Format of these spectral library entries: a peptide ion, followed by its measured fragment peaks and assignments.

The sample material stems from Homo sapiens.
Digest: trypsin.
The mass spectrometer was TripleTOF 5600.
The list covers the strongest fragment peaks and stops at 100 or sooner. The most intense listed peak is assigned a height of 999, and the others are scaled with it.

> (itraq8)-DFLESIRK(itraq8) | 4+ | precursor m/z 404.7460
1) (1400.384 23)
2) (1169.670 22)
3) (1151.788 22)
4) (1097.545 22)
5) (1054.620 44)
6) (1049.667 112) y(6)
7) (969.562 44)
8) (964.562 44)
9) (892.539 44)
10) (879.482 53)
11) (808.535 119)
12) (793.476 44)
13) (790.525 55)
14) (788.481 55)
15) (776.442 55)
16) (774.481 44)
17) (745.476 44)
18) (720.491 157) y(3)
19) (705.338 44)
20) (692.392 44)
21) (680.378 44)
22) (656.401 131)
23) (632.378 65)
24) (598.868 109) y(7)^2
25) (590.392 87) y(2)-NH3
26) (567.313 262) b(2)
27) (567.265 65)
28) (539.311 227) a(2)
29) (525.835 36)
30) (521.295 87)
31) (482.779 88)
32) (468.791 196) y(5)^2
33) (451.307 315)
34) (440.277 371)
35) (434.249 109)
36) (421.249 48)
37) (420.237 999) b(1)
38) (418.300 109)
39) (392.241 196) a(1)
40) (374.228 266)
41) (305.198 153)
42) (304.219 110) y(2)^2
43) (288.203 109)
44) (286.188 109)
45) (233.162 109)
46) (229.126 131)
47) (221.193 131)
48) (219.195 196)
49) (205.190 263)
50) (203.186 215)
51) (202.185 109)
52) (201.179 478)
53) (188.150 153)
54) (187.143 109)
55) (173.129 109)
56) (163.107 174)
57) (159.098 196)
58) (153.109 899)
59) (147.111 131)
60) (145.107 196)
61) (143.098 154)
62) (141.096 240)
63) (139.086 131)
64) (136.076 131)
65) (130.064 131)
66) (110.072 345)
67) (103.053 174)
Confidence: 98%

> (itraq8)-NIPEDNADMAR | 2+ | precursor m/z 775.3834
1) (2085.215 22)
2) (1578.844 12)
3) (1549.751 999) precursor
4) (1407.666 22)
5) (1405.724 22)
6) (1404.631 22)
7) (1387.630 22)
8) (1374.661 22)
9) (1332.597 16)
10) (1331.577 31)
11) (1327.715 22)
12) (1246.590 23)
13) (1246.526 45)
14) (1245.654 23)
15) (1245.557 166)
16) (1227.580 22)
17) (1173.549 44) b(8)
18) (1131.510 77) y(10)
19) (1019.445 89)
20) (1019.361 56)
21) (1018.608 22)
22) (1018.485 56)
23) (1018.419 229) y(9)
24) (1018.312 11)
25) (1018.259 11)
26) (873.471 65) b(5)
27) (792.320 44) y(7)
28) (767.362 22)
29) (766.871 55) precursor-NH3^2
30) (677.302 166) y(6)
31) (660.312 55)
32) (642.233 44) int. PEDNAD
33) (571.273 22)
34) (564.407 44)
35) (532.331 232) b(2)
36) (504.346 144) a(2)
37) (451.319 55)
38) (419.254 497) b(1)
39) (418.287 22)
40) (404.290 33)
41) (378.208 33)
42) (377.193 167) y(3)
43) (374.239 33)
44) (342.146 33)
45) (219.195 66)
46) (204.091 77)
47) (201.182 92)
48) (186.074 44)
49) (175.120 89) y(1)
50) (168.066 110)
51) (145.100 77)
52) (143.100 66)
53) (138.057 77)
Confidence: 99%

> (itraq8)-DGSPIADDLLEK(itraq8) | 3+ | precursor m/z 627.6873
1) (1506.798 38)
2) (1367.682 36)
3) (1363.708 36)
4) (1360.728 36)
5) (1253.731 999)
6) (1221.535 36)
7) (1188.587 143) b(9)
8) (1187.600 71)
9) (1113.617 71)
10) (1109.648 138)
11) (1108.542 71)
12) (1107.620 77) y(7)
13) (1075.523 367) b(8)
14) (1074.536 71)
15) (949.536 464)
16) (948.524 178)
17) (850.475 143)
18) (850.417 107)
19) (849.445 143)
20) (819.403 89)
21) (794.413 178)
22) (774.438 464) b(5)
23) (712.369 107)
24) (693.467 214)
25) (692.456 107)
26) (622.373 107)
27) (582.316 107)
28) (580.371 678) y(2)
29) (564.286 822) b(3)
30) (562.348 129) y(2)-H2O
31) (546.307 153)
32) (546.268 285)
33) (517.317 221)
34) (512.239 214)
35) (451.317 716) y(1)
36) (420.239 285) b(1)
37) (419.254 178)
38) (404.281 466)
39) (387.277 264)
40) (322.172 178)
41) (304.223 145)
42) (302.097 250) int. ADD
43) (219.191 466)
44) (205.195 178)
45) (203.188 178)
46) (201.184 512)
47) (175.115 214)
48) (161.115 178)
49) (158.090 250)
50) (145.109 250)
51) (143.107 178)
52) (141.100 214)
Confidence: 99%

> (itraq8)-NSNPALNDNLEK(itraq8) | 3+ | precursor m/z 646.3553
1) (1357.702 29) b(10)
2) (1244.619 19) b(9)
3) (1149.621 31) y(7)
4) (1132.629 14) y(7)-NH3
5) (1130.589 20) b(8)
6) (1036.561 39) y(6)
7) (1019.529 29) y(6)-NH3
8) (1015.555 28) b(7)
9) (988.537 30)
10) (922.519 37) y(5)
11) (905.492 20) y(5)-NH3
12) (901.501 125) b(6)
13) (873.516 29)
14) (807.493 64) y(4)
15) (790.450 20) y(4)-NH3
16) (788.418 394) b(5)
17) (787.418 17)
18) (771.391 73) b(5)-NH3
19) (760.424 83) a(5)
20) (743.399 14)
21) (743.393 17)
22) (717.382 90) b(4)
23) (717.377 59)
24) (693.445 103) y(3)
25) (625.307 17)
26) (620.329 999) b(3)
27) (619.330 60)
28) (608.271 16)
29) (603.308 63) b(3)-NH3
30) (602.321 55) b(3)-H2O
31) (592.339 46) a(3)
32) (590.343 26)
33) (580.359 387) y(2)
34) (579.358 24)
35) (575.305 18)
36) (562.345 151) y(2)-H2O
37) (557.292 19)
38) (511.255 35)
39) (506.284 103) b(2)
40) (488.276 72) b(2)-H2O
41) (478.287 26) a(2)
42) (457.208 34)
43) (451.317 395) y(1)
44) (450.316 26)
45) (440.179 20)
46) (420.262 14)
47) (419.253 206) b(1)
48) (418.251 15)
49) (412.184 24)
50) (396.224 29) int. NPAL
51) (395.156 18)
52) (344.121 39) int. NDN
53) (343.163 39) int. LND
54) (327.095 20)
55) (326.133 19)
56) (310.668 71)
57) (310.068 20)
58) (308.122 19)
59) (305.212 71) tag ion
60) (305.207 38)
61) (302.157 17)
62) (301.664 43)
63) (299.158 20)
64) (299.099 17)
65) (298.147 47)
66) (282.183 16) int. PAL
67) (279.151 20)
68) (264.061 17)
69) (258.147 20)
70) (230.078 118) int. ND
71) (228.133 44) int. LN
72) (223.202 44)
73) (221.195 45)
74) (219.193 163)
75) (215.128 31)
76) (213.051 20)
77) (212.067 24)
78) (211.107 21)
79) (205.190 43)
80) (203.184 84)
81) (202.083 53) int. SN
82) (201.183 317)
83) (200.139 32) int. LN-CO
84) (188.111 15)
85) (187.125 15)
86) (185.057 16)
87) (184.072 24) int. SN-H2O
88) (183.113 21)
89) (175.119 17)
90) (169.097 90) int. PA
91) (163.111 23)
92) (159.103 17)
93) (149.116 26)
94) (147.109 54)
95) (145.106 93)
96) (143.103 98)
97) (141.100 109) int. PA-CO
98) (139.087 30)
99) (130.085 16)
100) (129.102 23)
Confidence: 99%